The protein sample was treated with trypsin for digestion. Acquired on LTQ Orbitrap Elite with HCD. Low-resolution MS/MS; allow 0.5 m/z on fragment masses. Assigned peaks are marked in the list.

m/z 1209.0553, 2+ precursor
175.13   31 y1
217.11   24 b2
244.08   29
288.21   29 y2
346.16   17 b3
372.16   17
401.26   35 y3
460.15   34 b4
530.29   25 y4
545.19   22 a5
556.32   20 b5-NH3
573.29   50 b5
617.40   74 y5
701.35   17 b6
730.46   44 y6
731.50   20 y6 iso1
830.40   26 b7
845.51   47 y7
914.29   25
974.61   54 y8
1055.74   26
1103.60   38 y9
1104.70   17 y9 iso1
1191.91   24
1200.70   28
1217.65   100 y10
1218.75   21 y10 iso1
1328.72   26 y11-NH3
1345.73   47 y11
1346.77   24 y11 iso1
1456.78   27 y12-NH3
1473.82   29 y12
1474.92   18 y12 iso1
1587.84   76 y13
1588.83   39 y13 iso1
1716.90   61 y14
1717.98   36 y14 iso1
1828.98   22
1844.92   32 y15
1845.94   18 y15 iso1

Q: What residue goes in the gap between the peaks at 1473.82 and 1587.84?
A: The residue matching the gap of 114.02 is asparagine (N), residue mass 114.04.

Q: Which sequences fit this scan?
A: SEENLQENQQNEEDLSEILR
ID confidence: near certain